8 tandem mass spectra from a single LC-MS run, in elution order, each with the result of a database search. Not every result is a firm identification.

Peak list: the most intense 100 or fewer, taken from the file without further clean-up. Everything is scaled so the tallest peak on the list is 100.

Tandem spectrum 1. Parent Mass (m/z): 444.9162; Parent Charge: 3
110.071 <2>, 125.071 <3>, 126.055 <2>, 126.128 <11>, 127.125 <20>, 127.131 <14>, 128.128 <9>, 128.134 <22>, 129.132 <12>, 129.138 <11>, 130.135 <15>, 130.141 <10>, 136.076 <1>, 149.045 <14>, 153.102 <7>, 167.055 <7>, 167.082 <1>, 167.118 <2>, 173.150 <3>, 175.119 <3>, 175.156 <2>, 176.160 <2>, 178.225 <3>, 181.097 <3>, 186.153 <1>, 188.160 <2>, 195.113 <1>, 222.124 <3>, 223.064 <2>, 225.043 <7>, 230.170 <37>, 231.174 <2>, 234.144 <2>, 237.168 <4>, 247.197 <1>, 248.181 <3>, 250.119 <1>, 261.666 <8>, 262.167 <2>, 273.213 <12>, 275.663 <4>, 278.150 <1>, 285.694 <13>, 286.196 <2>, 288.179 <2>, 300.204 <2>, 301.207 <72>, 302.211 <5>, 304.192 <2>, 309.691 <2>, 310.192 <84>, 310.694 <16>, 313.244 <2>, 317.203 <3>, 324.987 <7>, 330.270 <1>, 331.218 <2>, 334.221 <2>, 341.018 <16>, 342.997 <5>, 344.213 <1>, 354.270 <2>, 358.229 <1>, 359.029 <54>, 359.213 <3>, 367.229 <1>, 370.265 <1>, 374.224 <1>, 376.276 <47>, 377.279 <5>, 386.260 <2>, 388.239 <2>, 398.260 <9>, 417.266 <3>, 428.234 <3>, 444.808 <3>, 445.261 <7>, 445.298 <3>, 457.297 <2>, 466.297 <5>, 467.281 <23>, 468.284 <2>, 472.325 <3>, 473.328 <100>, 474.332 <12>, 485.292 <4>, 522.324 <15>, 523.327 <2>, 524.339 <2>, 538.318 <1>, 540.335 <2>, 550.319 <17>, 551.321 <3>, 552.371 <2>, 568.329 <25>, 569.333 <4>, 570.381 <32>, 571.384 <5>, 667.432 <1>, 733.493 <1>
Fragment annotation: 376.276 -> y1 +K[+229.1629], 473.328 -> y2 +P, 237.168 -> y2²⁺, 570.381 -> y3 +P, 285.694 -> y3²⁺, 667.432 -> y4 +P, 334.221 -> y4²⁺, 301.207 -> b1 +[+229.1629]-A, 398.260 -> b2 +P, 485.292 -> b3 +S, 552.371 -> y3-H2O, 467.281 -> b3-H2O, 568.329 -> b4-H3PO4, 273.213 -> a1, 370.265 -> a2, 457.297 -> a3, 167.118 -> PP-CO internal, 195.113 -> PP internal, 230.170 -> tag ion, 126.128 -> reporter ion, 127.125 -> reporter ion, 127.131 -> reporter ion, 128.128 -> reporter ion, 128.134 -> reporter ion, 129.132 -> reporter ion, 129.138 -> reporter ion, 130.135 -> reporter ion, 130.141 -> reporter ion, 231.174 -> tag ion+i, 286.196 -> y3²⁺+i, 302.211 -> b1+i, 377.279 -> y1+i, 468.284 -> b3-H2O+i, 474.332 -> y2+i, 569.333 -> b4-H3PO4+i, 571.384 -> y3+i
Call: [+229.1629]-APST[+79.9663]PPPK[+229.1629]
Confidence in the match: 0.80
Other contenders: [+229.1629]-APS[+79.9663]TPPPK[+229.1629] (confidence 0.20)
Neutral mass: 1331.727 Da

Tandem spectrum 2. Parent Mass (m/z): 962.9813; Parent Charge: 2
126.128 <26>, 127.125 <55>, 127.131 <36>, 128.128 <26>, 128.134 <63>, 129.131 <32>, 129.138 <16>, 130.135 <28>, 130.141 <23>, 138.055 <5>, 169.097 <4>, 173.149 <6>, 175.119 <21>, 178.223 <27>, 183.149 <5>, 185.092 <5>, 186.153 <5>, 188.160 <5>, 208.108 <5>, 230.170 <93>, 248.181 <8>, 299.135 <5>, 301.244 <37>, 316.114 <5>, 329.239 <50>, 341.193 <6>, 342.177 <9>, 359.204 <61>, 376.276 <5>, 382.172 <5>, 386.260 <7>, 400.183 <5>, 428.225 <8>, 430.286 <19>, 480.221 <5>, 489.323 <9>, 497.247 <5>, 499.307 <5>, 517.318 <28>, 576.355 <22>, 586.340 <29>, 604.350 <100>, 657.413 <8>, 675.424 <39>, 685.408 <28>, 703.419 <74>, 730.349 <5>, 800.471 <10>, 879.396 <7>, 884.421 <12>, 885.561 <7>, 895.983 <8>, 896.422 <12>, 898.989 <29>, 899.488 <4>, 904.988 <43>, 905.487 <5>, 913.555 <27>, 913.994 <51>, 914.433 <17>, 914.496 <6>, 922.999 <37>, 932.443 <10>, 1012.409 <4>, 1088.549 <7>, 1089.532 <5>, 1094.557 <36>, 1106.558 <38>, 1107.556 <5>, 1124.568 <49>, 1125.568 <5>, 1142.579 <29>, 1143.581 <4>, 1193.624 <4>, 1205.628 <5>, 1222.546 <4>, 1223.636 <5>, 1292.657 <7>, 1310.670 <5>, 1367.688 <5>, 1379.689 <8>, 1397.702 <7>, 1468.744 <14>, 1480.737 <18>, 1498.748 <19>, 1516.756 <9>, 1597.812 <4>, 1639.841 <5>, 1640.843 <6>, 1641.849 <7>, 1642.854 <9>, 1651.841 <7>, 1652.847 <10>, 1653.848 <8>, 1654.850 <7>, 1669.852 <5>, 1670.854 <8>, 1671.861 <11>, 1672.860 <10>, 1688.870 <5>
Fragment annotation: 175.119 -> y1 +R, 359.204 -> y3 +PS, 1012.409 -> y10, 1222.546 -> y12 +PL, 329.239 -> b1 +[+229.1629]-V, 430.286 -> b2 +T, 517.318 -> b3 +S, 604.350 -> b4 +S, 703.419 -> b5 +V, 800.471 -> b6 +P, 913.555 -> b7 +L, 341.193 -> y3-H2O, 342.177 -> y3-NH3, 428.225 -> y4-H3PO4, 730.349 -> y8-H3PO4, 914.433 -> y10-H3PO4, 1124.568 -> y12-H3PO4, 1223.636 -> y13-H3PO4, 1310.670 -> y14-H3PO4, 1397.702 -> y15-H3PO4, 1498.748 -> y16-H3PO4, 499.307 -> b3-H2O, 586.340 -> b4-H2O, 685.408 -> b5-H2O, 301.244 -> a1, 489.323 -> a3, 576.355 -> a4, 675.424 -> a5, 885.561 -> a7, 913.994 -> precursor-H3PO4²⁺, 185.092 -> PS internal, 299.135 -> PSGG internal, 400.183 -> PSGGT internal, 230.170 -> tag ion, 126.128 -> reporter ion, 127.125 -> reporter ion, 127.131 -> reporter ion, 128.128 -> reporter ion, 128.134 -> reporter ion, 129.131 -> reporter ion, 129.138 -> reporter ion, 130.135 -> reporter ion, 130.141 -> reporter ion, 914.496 -> precursor-H3PO4²⁺+i, 1125.568 -> y12-H3PO4+i
Call: [+229.1629]-VTSSVPLPSGGTSS[+79.9663]PSR
Confidence in the match: 0.95
Other contenders: -
Matched intensity: 67%
Backbone bonds with an ion: 9 of 16
Neutral mass: 1923.948 Da

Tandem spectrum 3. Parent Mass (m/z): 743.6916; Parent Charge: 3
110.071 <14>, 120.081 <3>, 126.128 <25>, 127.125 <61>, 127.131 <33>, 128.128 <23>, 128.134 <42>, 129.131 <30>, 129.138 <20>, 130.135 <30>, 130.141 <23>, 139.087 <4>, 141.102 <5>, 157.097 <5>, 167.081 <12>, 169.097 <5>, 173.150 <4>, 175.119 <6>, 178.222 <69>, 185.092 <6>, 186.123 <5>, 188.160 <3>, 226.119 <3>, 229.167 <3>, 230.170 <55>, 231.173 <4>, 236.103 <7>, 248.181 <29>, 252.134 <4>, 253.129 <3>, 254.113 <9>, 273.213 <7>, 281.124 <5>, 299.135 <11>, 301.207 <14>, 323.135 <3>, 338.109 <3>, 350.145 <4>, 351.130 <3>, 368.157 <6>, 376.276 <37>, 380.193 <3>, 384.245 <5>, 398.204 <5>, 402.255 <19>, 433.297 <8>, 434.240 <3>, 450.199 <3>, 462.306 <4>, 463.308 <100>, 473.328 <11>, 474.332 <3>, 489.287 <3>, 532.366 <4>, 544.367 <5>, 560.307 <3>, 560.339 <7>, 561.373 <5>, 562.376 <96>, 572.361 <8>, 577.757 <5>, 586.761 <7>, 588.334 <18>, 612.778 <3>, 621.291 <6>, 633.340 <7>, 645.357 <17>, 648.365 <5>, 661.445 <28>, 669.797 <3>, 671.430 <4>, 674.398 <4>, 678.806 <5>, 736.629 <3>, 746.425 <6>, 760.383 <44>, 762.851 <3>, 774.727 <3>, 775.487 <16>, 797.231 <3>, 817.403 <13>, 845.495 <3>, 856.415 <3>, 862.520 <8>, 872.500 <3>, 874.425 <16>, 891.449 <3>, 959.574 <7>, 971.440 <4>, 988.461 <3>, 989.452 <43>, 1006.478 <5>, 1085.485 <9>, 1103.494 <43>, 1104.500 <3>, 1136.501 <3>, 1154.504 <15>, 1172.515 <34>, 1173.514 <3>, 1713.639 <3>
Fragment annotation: 376.276 -> y1 +K[+229.1629], 463.308 -> y2 +S, 562.376 -> y3 +V, 661.445 -> y4 +V, 775.487 -> y5 +N, 862.520 -> y6 +S, 959.574 -> y7 +P, 301.207 -> b1 +[+229.1629]-A, 402.255 -> b2 +T, 588.334 -> b3 +W, 645.357 -> b4 +G, 760.383 -> b5 +D, 817.403 -> b6 +G, 874.425 -> b7 +G, 989.452 -> b8 +D, 1103.494 -> b9 +N, 544.367 -> y3-H2O, 845.495 -> y6-NH3, 384.245 -> b2-H2O, 856.415 -> b7-H2O, 971.440 -> b8-H2O, 1085.485 -> b9-H2O, 1172.515 -> b10-H3PO4, 273.213 -> a1, 560.339 -> a3, 157.097 -> PS-CO internal, 167.081 -> PS-H2O internal, 185.092 -> PS internal, 281.124 -> PSN-H2O internal, 299.135 -> PSN internal, 398.204 -> PSNV internal, 230.170 -> tag ion, 126.128 -> reporter ion, 127.125 -> reporter ion, 127.131 -> reporter ion, 128.128 -> reporter ion, 128.134 -> reporter ion, 129.131 -> reporter ion, 129.138 -> reporter ion, 130.135 -> reporter ion, 130.141 -> reporter ion, 231.173 -> tag ion+i, 1104.500 -> b9+i, 1173.514 -> b10-H3PO4+i
Call: [+229.1629]-ATWGDGGDNS[+79.9663]PSNVVSK[+229.1629]
Confidence in the match: 0.99
Other contenders: -
Matched intensity: 74%
Backbone bonds with an ion: 16 of 16
Neutral mass: 2228.053 Da

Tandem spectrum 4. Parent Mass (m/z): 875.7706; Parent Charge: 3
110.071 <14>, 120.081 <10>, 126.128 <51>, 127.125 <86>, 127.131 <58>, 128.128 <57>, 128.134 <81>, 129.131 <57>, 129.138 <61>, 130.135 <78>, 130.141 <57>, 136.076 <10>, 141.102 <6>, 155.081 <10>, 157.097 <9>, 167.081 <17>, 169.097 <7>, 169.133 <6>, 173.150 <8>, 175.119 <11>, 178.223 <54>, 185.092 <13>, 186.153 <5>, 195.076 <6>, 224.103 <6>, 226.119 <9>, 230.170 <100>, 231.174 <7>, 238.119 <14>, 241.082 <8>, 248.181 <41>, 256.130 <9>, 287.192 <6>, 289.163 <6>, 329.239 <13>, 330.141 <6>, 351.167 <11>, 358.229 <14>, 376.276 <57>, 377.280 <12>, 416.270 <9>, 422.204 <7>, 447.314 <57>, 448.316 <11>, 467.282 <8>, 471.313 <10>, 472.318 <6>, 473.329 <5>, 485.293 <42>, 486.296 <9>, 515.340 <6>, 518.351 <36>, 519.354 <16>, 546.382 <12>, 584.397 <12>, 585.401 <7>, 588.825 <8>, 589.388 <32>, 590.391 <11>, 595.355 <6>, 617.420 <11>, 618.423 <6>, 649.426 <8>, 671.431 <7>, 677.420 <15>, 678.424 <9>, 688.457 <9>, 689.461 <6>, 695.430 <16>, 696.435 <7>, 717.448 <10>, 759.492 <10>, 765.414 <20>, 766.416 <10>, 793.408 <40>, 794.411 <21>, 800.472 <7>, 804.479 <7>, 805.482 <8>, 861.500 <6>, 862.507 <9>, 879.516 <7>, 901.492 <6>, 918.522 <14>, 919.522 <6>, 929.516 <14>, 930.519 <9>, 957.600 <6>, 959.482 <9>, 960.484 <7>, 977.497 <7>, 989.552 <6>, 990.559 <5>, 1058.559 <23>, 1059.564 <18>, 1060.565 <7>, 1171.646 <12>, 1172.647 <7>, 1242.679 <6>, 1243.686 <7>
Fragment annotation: 376.276 -> y1 +K[+229.1629], 447.314 -> y2 +A, 518.351 -> y3 +A, 589.388 -> y4 +A, 717.448 -> y5 +Q, 804.479 -> y6 +S, 918.522 -> y7 +N, 989.552 -> y8 +A, 329.239 -> b1 +[+229.1629]-V, 416.270 -> b2 +S, 793.408 -> b5 +S[+79.9663]PL, 977.497 -> b7 +PS, 901.492 -> y7-NH3, 485.293 -> b3-H3PO4, 695.430 -> b5-H3PO4, 879.516 -> b7-H3PO4, 959.482 -> b7-H2O, 765.414 -> a5, 238.119 -> PSA-H2O internal, 256.130 -> PSA internal, 330.141 -> NSQ internal, 230.170 -> tag ion, 126.128 -> reporter ion, 127.125 -> reporter ion, 127.131 -> reporter ion, 128.128 -> reporter ion, 128.134 -> reporter ion, 129.131 -> reporter ion, 129.138 -> reporter ion, 130.135 -> reporter ion, 130.141 -> reporter ion, 231.174 -> tag ion+i, 377.280 -> y1+i, 448.316 -> y2+i, 486.296 -> b3-H3PO4+i, 519.354 -> y3+i, 590.391 -> y4+i, 696.435 -> b5-H3PO4+i, 766.416 -> a5+i, 794.411 -> b5+i, 919.522 -> y7+i, 960.484 -> b7-H2O+i, 990.559 -> y8+i
Call: [+229.1629]-VSS[+79.9663]PLPSPSAMSDAANSQAAAK[+229.1629]
Confidence in the match: 0.98
Other contenders: -
Matched intensity: 67%
Backbone bonds with an ion: 12 of 21
Neutral mass: 2624.290 Da

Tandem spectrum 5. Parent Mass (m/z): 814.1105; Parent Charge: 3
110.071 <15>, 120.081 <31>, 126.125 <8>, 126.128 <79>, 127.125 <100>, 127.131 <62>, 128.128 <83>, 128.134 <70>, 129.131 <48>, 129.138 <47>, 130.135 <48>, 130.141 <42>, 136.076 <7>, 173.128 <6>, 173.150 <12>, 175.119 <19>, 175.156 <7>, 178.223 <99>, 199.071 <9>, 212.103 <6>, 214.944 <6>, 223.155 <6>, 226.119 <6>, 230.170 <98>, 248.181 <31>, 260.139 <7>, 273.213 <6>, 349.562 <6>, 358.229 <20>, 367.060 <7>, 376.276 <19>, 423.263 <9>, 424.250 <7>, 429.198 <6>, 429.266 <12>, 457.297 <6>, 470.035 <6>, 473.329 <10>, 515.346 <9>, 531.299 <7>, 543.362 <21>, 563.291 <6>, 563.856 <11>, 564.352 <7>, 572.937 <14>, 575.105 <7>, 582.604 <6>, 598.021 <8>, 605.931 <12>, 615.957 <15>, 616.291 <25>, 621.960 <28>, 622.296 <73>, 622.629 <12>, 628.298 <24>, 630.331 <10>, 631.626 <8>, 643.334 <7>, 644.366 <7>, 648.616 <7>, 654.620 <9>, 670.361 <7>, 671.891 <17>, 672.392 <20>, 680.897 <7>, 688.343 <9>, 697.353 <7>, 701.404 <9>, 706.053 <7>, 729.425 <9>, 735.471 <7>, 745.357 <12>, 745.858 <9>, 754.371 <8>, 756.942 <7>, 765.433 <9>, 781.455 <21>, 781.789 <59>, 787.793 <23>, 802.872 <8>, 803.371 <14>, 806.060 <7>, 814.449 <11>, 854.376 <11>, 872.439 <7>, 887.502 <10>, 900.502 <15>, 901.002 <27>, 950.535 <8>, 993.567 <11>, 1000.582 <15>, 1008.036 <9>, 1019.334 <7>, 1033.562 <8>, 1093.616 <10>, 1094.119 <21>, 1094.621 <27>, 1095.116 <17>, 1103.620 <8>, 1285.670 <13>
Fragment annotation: 175.119 -> y1 +R, 543.362 -> y5, 729.425 -> y7 +AD, 887.502 -> y9 +GT, 1000.582 -> y10 +L, 358.229 -> b1 +[+229.1629]-Q, 429.266 -> b2 +A, 1285.670 -> y13-H3PO4, 643.334 -> y13-H3PO4²⁺, 901.002 -> y16-H3PO4²⁺, 563.856 -> b7-H3PO4²⁺, 671.891 -> b9-H3PO4²⁺, 756.942 -> b11-H3PO4²⁺, 900.502 -> b14-H3PO4²⁺, 781.455 -> precursor-H3PO4³⁺, 230.170 -> tag ion, 126.125 -> reporter ion, 126.128 -> reporter ion, 127.125 -> reporter ion, 127.131 -> reporter ion, 128.128 -> reporter ion, 128.134 -> reporter ion, 129.131 -> reporter ion, 129.138 -> reporter ion, 130.135 -> reporter ion, 130.141 -> reporter ion, 672.392 -> b9-H3PO4²⁺+i
Call: [+229.1629]-QALK[+229.1629]SAS[+79.9663]TDLGTADVVLGR
Confidence in the match: 0.55
Other contenders: [+229.1629]-QALK[+229.1629]S[+79.9663]ASTDLGTADVVLGR (confidence 0.30); [+229.1629]-QALK[+229.1629]SAST[+79.9663]DLGTADVVLGR (confidence 0.10)
Neutral mass: 2439.310 Da

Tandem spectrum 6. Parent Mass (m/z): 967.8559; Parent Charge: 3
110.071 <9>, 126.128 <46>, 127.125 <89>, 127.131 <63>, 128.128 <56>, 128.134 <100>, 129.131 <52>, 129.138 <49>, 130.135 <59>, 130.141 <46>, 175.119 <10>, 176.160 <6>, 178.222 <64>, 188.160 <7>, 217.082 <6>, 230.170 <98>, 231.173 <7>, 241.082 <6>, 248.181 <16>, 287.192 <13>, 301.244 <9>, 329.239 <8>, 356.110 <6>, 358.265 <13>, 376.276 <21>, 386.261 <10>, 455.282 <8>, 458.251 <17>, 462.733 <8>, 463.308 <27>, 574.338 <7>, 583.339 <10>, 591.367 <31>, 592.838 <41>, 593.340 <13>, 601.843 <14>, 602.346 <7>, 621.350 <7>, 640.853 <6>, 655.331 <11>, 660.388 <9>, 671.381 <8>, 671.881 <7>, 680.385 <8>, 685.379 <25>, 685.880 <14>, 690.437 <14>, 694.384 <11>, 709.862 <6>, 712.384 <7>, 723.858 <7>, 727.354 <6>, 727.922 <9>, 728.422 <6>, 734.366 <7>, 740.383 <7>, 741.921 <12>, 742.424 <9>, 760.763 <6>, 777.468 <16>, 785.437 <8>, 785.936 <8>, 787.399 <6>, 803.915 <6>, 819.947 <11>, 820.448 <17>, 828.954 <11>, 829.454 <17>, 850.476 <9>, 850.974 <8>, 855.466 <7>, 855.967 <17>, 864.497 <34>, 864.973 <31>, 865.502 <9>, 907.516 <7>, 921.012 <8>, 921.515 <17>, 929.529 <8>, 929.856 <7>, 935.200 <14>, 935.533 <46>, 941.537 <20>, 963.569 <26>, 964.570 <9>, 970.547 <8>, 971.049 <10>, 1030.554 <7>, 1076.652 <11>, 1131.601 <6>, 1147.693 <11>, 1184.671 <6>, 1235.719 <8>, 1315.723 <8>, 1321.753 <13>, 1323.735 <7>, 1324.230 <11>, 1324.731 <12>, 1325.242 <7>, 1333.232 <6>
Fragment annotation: 376.276 -> y1 +K[+229.1629], 463.308 -> y2 +S, 591.367 -> y3 +Q, 690.437 -> y4 +V, 777.468 -> y5 +S, 864.497 -> y6 +S, 963.569 -> y7 +V, 1076.652 -> y8 +I, 1147.693 -> y9 +A, 1321.753 -> y11 +SS, 287.192 -> b1 +[+229.1629]-G, 386.261 -> b2 +V, 734.366 -> b9²⁺, 455.282 -> b3-H3PO4, 583.339 -> b4-H3PO4, 712.384 -> b5-H3PO4, 1184.671 -> b7-H3PO4, 592.838 -> b7-H3PO4²⁺, 621.350 -> b8-H3PO4²⁺, 685.379 -> b9-H3PO4²⁺, 741.921 -> b10-H3PO4²⁺, 785.437 -> b11-H3PO4²⁺, 828.954 -> b12-H3PO4²⁺, 921.012 -> b14-H3PO4²⁺, 970.547 -> b15-H3PO4²⁺, 358.265 -> a2, 935.200 -> precursor-H3PO4³⁺, 230.170 -> tag ion, 126.128 -> reporter ion, 127.125 -> reporter ion, 127.131 -> reporter ion, 128.128 -> reporter ion, 128.134 -> reporter ion, 129.131 -> reporter ion, 129.138 -> reporter ion, 130.135 -> reporter ion, 130.141 -> reporter ion, 231.173 -> tag ion+i, 593.340 -> b7-H3PO4²⁺+i, 685.880 -> b9-H3PO4²⁺+i, 742.424 -> b10-H3PO4²⁺+i, 785.936 -> b11-H3PO4²⁺+i, 829.454 -> b12-H3PO4²⁺+i, 865.502 -> y6+i, 921.515 -> b14-H3PO4²⁺+i, 935.533 -> precursor-H3PO4³⁺+i, 964.570 -> y7+i, 971.049 -> b15-H3PO4²⁺+i
Call: [+229.1629]-GVS[+79.9663]QEK[+229.1629]DGQISSAIVSSVQSK[+229.1629]
Confidence in the match: 0.99
Other contenders: -
Matched intensity: 70%
Backbone bonds with an ion: 13 of 20
Neutral mass: 2900.546 Da

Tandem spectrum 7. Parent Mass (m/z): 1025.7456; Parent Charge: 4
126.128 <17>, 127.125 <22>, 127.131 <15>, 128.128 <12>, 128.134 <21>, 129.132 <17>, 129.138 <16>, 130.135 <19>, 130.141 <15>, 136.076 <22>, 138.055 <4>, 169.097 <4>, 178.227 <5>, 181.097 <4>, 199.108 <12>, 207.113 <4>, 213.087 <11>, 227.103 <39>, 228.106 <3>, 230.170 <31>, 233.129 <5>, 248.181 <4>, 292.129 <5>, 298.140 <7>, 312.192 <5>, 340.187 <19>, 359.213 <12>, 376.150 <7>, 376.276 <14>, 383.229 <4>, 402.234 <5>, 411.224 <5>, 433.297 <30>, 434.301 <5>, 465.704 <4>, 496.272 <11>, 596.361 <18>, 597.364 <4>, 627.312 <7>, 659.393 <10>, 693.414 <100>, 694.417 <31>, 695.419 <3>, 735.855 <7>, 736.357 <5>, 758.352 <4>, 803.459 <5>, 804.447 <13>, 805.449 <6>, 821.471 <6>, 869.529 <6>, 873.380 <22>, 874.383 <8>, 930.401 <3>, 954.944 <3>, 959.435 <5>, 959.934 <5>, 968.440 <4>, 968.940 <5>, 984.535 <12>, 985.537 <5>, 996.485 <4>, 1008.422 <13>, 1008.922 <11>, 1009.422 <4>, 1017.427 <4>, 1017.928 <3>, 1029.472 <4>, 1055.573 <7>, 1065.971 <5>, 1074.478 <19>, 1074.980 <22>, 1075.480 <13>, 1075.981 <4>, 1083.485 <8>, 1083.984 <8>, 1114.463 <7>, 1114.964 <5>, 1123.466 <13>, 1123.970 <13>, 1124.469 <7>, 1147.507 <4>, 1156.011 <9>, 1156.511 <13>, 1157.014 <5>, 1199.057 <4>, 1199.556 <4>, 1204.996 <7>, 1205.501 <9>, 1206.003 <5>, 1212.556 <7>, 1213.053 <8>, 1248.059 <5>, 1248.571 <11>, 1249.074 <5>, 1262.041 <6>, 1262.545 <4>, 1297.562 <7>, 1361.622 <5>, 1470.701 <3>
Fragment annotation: 376.276 -> y1 +K[+229.1629], 433.297 -> y2 +G, 596.361 -> y3 +Y, 693.414 -> y4 +P, 821.471 -> y5 +Q, 984.535 -> y6 +Y, 1055.573 -> y7 +A, 359.213 -> b1 +[+229.1629]-E, 496.272 -> b2 +H, 627.312 -> b3 +M, 758.352 -> b4 +M, 873.380 -> b5 +D, 930.401 -> b6 +G, 465.704 -> b6²⁺, 1029.472 -> b7 +V, 1017.427 -> b15²⁺, 1123.466 -> b17²⁺ +PD, 1204.996 -> b18²⁺ +Y, 804.447 -> y5-NH3, 1470.701 -> b11-H3PO4, 735.855 -> b11-H3PO4²⁺, 968.440 -> b15-H3PO4²⁺, 1008.422 -> b15-H2O²⁺, 1074.478 -> b17-H3PO4²⁺, 1114.463 -> b17-H2O²⁺, 1156.011 -> b18-H3PO4²⁺, 1212.556 -> b19-H3PO4²⁺, 169.097 -> AP internal, 181.097 -> TP-H2O internal, 199.108 -> TP internal, 213.087 -> PD internal, 227.103 -> PE internal, 292.129 -> YQ internal, 298.140 -> APE internal, 340.187 -> PEI internal, 376.150 -> PDY internal, 411.224 -> IAPE internal, 136.076 -> imm Y, 230.170 -> tag ion, 126.128 -> reporter ion, 127.125 -> reporter ion, 127.131 -> reporter ion, 128.128 -> reporter ion, 128.134 -> reporter ion, 129.132 -> reporter ion, 129.138 -> reporter ion, 130.135 -> reporter ion, 130.141 -> reporter ion, 228.106 -> PE internal+i, 434.301 -> y2+i, 597.364 -> y3+i, 694.417 -> y4+i, 695.419 -> y4+2i, 736.357 -> b11-H3PO4²⁺+i, 805.449 -> y5-NH3+i, 874.383 -> b5+i, 968.940 -> b15-H3PO4²⁺+i, 985.537 -> y6+i, 1008.922 -> b15-H2O²⁺+i, 1009.422 -> b15-H2O²⁺+2i, 1017.928 -> b15²⁺+i, 1074.980 -> b17-H3PO4²⁺+i, 1075.480 -> b17-H3PO4²⁺+2i, 1075.981 -> b17-H3PO4²⁺+3i, 1114.964 -> b17-H2O²⁺+i, 1123.970 -> b17²⁺+i, 1124.469 -> b17²⁺+2i, 1156.511 -> b18-H3PO4²⁺+i, 1157.014 -> b18-H3PO4²⁺+2i, 1205.501 -> b18²⁺+i, 1206.003 -> b18²⁺+2i, 1213.053 -> b19-H3PO4²⁺+i
Call: [+229.1629]-EHMMDGVT[+79.9663]TRTFC[+57.0215]GTPDYIAPEIIAYQPYGK[+229.1629]
Confidence in the match: 0.35
Other contenders: [+229.1629]-EHMMDGVTT[+79.9663]RTFC[+57.0215]GTPDYIAPEIIAYQPYGK[+229.1629] (confidence 0.30); [+229.1629]-EHMMDGVTTRT[+79.9663]FC[+57.0215]GTPDYIAPEIIAYQPYGK[+229.1629] (confidence 0.30)
Neutral mass: 4098.953 Da

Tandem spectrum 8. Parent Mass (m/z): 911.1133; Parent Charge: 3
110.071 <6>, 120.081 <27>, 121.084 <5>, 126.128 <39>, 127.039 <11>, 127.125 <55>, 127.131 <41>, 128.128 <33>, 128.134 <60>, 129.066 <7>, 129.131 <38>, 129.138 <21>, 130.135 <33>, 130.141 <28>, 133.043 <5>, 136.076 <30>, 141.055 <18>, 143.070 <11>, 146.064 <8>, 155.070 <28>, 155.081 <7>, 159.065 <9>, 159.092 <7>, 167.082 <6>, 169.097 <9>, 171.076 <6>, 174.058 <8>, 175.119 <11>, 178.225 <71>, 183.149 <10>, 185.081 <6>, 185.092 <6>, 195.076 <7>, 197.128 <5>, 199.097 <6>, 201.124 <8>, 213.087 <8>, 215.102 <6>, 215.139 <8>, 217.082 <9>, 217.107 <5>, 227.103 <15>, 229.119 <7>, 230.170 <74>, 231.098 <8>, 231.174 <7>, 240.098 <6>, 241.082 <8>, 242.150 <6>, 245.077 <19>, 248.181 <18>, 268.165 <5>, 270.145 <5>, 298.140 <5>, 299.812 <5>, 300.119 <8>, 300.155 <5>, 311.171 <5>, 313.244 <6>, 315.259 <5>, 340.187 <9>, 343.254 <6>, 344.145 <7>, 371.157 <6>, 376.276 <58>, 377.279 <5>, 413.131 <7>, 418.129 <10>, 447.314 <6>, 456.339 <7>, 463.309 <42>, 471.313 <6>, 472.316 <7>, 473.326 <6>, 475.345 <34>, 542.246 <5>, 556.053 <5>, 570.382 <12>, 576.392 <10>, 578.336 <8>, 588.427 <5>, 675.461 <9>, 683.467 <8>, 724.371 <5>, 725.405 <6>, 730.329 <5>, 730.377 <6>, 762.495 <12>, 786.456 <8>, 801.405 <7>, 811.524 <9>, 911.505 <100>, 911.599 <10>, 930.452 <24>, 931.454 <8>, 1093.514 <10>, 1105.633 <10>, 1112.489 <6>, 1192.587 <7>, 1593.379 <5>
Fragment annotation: 376.276 -> y1 +K[+229.1629], 475.345 -> y2 +V, 588.427 -> y3 +I, 675.461 -> y4 +S, 762.495 -> y5 +S, 1105.633 -> y8 +DEV, 174.058 -> b1 +[+42.0106]-M, 418.129 -> b3 +ED, 146.064 -> a1, 120.081 -> imm F, 230.170 -> tag ion, 126.128 -> reporter ion, 127.125 -> reporter ion, 127.131 -> reporter ion, 128.128 -> reporter ion, 128.134 -> reporter ion, 129.131 -> reporter ion, 129.138 -> reporter ion, 130.135 -> reporter ion, 130.141 -> reporter ion, 121.084 -> imm F+i, 231.174 -> tag ion+i, 377.279 -> y1+i
Call: [+42.0106]-MEDFQASEETAFVVDEVSSIVK[+229.1629]
Confidence in the match: 0.90
Other contenders: -
Matched intensity: 43%
Backbone bonds with an ion: 8 of 21
Neutral mass: 2730.318 Da

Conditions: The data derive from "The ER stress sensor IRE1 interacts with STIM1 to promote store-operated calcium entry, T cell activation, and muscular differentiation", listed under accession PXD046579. Sample: Mus musculus. Lysis, trypsin digestion, TMT labelling, pooling, Fe-NTA phosphopeptide enrichment; nanoLC C18 180 min gradient on Orbitrap Fusion Lumos, DDA with HCD MS2 in Orbitrap. Sample details: strain: mouse embryonic fibroblasts; material: cells; medium: 25 mM glucose medium; extract: Fe-NTA phosphopeptide enrichment; mixed genotypes: IRE1 knockout and IRE1 knockout with IRE1-HA re-expression. Protein digestion was performed with trypsin. Acquisition: HCD on Orbitrap Fusion Lumos.